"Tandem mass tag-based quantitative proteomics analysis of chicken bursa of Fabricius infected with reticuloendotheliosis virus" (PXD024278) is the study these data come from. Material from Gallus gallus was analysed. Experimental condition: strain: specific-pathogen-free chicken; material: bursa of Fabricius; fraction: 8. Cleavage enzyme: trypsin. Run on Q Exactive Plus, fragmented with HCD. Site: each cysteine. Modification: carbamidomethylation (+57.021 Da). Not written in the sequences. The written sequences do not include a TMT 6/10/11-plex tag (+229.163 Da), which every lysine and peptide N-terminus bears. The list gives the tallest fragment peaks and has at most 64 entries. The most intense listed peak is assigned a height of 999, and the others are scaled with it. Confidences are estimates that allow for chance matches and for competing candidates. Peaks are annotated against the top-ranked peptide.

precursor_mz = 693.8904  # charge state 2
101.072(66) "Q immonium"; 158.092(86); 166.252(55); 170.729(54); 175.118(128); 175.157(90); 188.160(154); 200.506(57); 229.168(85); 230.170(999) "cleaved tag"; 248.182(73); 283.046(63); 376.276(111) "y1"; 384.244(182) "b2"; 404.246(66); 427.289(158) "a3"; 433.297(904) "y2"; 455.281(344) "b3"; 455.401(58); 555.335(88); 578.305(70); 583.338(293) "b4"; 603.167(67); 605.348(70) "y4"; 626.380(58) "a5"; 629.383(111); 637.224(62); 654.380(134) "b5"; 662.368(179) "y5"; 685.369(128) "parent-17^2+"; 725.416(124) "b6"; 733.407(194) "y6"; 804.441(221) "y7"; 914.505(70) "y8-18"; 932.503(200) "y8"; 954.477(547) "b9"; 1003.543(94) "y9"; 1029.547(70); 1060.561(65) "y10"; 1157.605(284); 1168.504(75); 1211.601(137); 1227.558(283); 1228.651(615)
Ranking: {"PGAQAAGGDGK": 0.99}
Modifications: only the fixed ones; Theoretical neutral mass: 1385.7669 Da; Protein: Heterogeneous nuclear ribonucleoprotein U (HNRNPU, A0A8V0XYP5); Protein positions: 240-250; Protein's organism: Gallus gallus